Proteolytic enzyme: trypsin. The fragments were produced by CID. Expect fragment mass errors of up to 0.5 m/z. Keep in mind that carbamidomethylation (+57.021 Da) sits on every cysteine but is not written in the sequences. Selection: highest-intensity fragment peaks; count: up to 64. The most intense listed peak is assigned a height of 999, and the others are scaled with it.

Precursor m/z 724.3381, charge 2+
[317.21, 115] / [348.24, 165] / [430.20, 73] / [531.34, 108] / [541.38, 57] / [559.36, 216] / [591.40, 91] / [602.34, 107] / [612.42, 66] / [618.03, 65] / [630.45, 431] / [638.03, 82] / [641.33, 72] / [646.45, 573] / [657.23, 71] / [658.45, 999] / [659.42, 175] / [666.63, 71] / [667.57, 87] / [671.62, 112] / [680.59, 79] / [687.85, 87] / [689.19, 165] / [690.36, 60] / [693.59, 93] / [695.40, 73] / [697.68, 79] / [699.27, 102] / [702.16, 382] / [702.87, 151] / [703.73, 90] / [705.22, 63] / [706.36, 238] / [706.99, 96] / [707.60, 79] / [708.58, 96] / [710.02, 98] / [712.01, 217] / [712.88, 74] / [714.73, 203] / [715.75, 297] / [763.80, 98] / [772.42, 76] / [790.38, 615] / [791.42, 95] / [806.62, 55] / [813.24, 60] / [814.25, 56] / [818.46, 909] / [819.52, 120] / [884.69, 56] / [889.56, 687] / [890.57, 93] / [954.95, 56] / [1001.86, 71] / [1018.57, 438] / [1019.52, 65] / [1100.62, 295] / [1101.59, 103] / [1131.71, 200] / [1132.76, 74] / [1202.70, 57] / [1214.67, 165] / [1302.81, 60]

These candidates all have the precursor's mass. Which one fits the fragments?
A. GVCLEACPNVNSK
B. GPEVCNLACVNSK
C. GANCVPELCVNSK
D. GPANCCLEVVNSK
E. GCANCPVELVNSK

A; GVCLEACPNVNSK.

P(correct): 99%
Peak identities: 658.45 is y6, 818.46 is y7, 889.56 is y8, 790.38 is b7, 646.45 is y11++, 1018.57 is y9, 630.45 is b6, 715.75 is precursor-H2O++, 1100.62 is b10, 559.36 is b5, 1131.71 is y10, 659.42 is y6 M+1, 348.24 is y3, 1214.67 is b11, 819.52 is y7 M+1, 317.21 is b3, 531.34 is a5, 1101.59 is b10 M+1, 791.42 is b7 M+1, 890.57 is y8 M+1, 772.42 is b7-H2O, 1132.76 is y10 M+1, 641.33 is y6-NH3, 612.42 is b6-H2O, 1019.52 is y9 M+1, 541.38 is b5-H2O